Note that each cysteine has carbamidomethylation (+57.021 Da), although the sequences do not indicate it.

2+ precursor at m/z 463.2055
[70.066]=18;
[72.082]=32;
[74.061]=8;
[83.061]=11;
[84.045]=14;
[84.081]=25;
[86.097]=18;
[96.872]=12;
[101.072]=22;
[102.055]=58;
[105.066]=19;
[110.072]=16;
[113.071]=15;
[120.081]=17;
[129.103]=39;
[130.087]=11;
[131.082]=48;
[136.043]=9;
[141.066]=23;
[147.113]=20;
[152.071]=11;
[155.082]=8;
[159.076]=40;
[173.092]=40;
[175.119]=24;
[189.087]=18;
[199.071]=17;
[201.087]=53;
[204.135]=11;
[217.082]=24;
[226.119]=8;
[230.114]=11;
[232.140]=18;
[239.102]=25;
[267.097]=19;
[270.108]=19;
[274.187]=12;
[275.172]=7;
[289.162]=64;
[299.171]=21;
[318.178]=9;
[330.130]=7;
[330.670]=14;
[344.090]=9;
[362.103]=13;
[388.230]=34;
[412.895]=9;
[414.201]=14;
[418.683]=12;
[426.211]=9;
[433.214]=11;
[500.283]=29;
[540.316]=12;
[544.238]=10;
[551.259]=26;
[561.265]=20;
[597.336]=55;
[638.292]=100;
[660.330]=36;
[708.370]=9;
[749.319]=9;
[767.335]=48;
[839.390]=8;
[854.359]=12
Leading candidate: ASESM[Dioxidation]VGGR 0.90
Molecular formula: C34H60N12O16S
Calculated monoisotopic mass: 924.3971 Da
Precursor mass error: -0.7 ppm
Intensity explained: 41%
Backbone bonds with an ion: 8 of 8
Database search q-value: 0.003
Residues whose order the peaks leave open: none
Explained peaks: {"y1": 175.12, "y2": 232.14, "y3": 289.16, "y4": 388.23, "y5": 551.26, "y6": 638.29, "y7": 767.34, "y8": 854.36, "b2": 159.08, "y7-H2O": 749.32, "y8-H2O^2+": 418.68, "b2-H2O": 141.07, "b3-H2O": 270.11, "a2": 131.08, "immonium V": 72.08, "immonium E-H2O": 84.05, "immonium E": 102.06}

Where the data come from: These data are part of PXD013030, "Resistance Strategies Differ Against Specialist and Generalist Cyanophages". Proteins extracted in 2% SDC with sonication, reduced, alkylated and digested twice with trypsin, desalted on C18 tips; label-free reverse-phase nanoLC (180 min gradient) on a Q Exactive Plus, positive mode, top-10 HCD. Sample conditions: organism: Synechococcus; treatment: cyanophage infection. The digestion used trypsin. Acquired with HCD fragmentation.